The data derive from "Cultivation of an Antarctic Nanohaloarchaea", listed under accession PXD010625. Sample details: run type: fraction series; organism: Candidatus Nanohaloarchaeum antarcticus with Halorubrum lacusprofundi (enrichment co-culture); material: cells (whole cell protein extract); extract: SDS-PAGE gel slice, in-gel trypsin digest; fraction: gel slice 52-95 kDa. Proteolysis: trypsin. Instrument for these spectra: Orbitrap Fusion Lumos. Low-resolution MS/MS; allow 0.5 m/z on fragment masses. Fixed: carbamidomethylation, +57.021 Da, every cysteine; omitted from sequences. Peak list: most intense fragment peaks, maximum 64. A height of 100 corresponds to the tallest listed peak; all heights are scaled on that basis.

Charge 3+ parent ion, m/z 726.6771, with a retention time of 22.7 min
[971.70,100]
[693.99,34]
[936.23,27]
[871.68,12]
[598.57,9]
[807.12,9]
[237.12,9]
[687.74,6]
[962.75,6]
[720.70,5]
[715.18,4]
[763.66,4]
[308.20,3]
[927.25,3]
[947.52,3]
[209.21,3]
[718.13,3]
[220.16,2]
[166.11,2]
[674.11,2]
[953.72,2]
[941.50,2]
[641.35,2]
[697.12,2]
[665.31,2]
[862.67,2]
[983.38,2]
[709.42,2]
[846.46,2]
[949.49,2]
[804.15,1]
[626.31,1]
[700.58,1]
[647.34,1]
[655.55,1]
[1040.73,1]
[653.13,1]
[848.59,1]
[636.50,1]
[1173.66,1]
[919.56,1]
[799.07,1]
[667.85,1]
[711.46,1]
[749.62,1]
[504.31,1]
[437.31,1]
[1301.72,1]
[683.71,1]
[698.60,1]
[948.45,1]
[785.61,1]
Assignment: VHAEESGSADLVARDEEHAR
P(correct): 99%
Precursor mass error: -0.1 ppm
Intensity explained: 75%
Bonds covered: 7 of 19
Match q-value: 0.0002
Residues whose order the peaks leave open: G7-D15, E16-R20
Assigned peaks: 641.35 (y5); 763.66 (y14++); 807.12 (y15++); 871.68 (y16++); 936.23 (y17++); 971.70 (y18++); 693.99 (y19+++); 237.12 (b2); 308.20 (b3); 220.16 (b2-NH3); 209.21 (a2); 598.57 (y10++ or b12++); 720.70 (precursor-H2O+++)